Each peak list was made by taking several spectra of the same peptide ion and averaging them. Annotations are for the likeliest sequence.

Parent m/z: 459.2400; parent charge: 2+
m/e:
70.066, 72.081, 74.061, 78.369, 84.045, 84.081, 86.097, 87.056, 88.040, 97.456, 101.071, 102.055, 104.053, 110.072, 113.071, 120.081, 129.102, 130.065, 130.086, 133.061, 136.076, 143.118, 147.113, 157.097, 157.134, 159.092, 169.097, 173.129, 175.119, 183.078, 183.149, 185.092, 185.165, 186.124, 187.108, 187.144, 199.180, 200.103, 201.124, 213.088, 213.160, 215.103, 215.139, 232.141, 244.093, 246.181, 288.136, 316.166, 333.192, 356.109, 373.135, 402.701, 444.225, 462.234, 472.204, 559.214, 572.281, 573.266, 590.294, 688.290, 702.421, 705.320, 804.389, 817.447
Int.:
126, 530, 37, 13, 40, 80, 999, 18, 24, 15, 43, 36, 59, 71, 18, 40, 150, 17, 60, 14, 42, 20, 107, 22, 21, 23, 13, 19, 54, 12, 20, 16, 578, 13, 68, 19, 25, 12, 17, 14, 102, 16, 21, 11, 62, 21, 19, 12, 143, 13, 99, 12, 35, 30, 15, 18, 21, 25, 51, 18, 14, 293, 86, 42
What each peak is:
ion	m/z
y1	147.113
y2	333.192
y3	462.234
y4	590.294
y5	705.320
y6	804.389
y6++	402.701
b2	213.160
y1-H2O	129.102
y1-NH3	130.086
y2-NH3	316.166
y3-H2O	444.225
y4-H2O	572.281
y4-NH3	573.266
y5-NH3	688.290
a2	185.165
int(VN[Deamidated]-CO)	187.108
int(VN[Deamidated])	215.103
int(N[Deamidated]Q)	244.093
int(N[Deamidated]QE)	373.135
int(VN[Deamidated]QE)	472.204
int(N[Deamidated]QEW)	559.214
imm. V	72.081
imm. E-H2O	84.045
imm. K-NH3	84.081
imm. L/I	86.097
imm. Q	101.071
imm. E	102.055
imm. W	159.092
Interpretation: LVN[Deamidated]QEWK, near certain, 99%
Mods: deamidation on N3 | Calculated monoisotopic mass: 916.4654 Da | Matched intensity: 80% | Order not shown by the fragments: none

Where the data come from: Species sampled: Escherichia coli. Fragmentation | HCD.